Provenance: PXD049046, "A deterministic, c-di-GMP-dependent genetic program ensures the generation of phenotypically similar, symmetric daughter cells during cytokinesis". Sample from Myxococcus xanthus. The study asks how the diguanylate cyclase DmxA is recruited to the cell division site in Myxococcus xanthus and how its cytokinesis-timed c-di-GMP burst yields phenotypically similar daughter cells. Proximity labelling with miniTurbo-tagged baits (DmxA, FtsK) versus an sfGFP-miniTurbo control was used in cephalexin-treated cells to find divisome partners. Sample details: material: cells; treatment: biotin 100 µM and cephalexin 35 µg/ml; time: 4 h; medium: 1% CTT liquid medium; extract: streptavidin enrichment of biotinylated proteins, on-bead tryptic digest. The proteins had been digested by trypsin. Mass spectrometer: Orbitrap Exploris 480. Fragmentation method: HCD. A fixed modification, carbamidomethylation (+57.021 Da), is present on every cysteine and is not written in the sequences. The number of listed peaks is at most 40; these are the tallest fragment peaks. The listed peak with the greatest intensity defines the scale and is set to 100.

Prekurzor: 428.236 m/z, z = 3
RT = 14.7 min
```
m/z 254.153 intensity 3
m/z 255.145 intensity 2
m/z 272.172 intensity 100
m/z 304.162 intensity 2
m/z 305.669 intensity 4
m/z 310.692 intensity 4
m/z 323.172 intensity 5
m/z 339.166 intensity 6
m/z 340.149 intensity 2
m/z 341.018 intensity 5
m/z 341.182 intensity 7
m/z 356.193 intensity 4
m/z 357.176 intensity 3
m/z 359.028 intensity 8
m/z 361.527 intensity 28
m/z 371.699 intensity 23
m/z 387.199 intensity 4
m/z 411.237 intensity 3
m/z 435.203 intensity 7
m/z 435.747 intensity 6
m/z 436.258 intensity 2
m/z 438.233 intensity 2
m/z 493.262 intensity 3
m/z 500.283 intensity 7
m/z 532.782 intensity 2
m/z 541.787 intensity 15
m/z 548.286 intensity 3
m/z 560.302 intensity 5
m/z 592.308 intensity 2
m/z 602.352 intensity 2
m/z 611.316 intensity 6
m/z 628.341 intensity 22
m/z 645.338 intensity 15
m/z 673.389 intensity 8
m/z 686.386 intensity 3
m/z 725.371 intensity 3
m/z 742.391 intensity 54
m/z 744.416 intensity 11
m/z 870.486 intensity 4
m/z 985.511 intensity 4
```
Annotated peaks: 304.162 = y2, 323.172 = y5^2+, 341.182 = internal-PDK, 361.527 = y9^3+, 371.699 = y6^2+, 435.203 = y3, 435.747 = y7^2+, 438.233 = internal-PDKP, 493.262 = y8^2+, 532.782 = y9-18^2+, 541.787 = y9^2+, 548.286 = y4, 592.308 = y10^2+, 645.338 = y5, 725.371 = y6-17, 742.391 = y6, 870.486 = y7, 985.511 = y8
Proposed peptide: VTPDKPPLMER, high, 90%
Formula: C56H95N15O17S | Monoisotopic mass: 1281.6751 Da | Share of listed intensity explained: 46% | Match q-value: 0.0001 | Observed mass: 1281.686 Da | Residues whose order the peaks leave open: E10-R11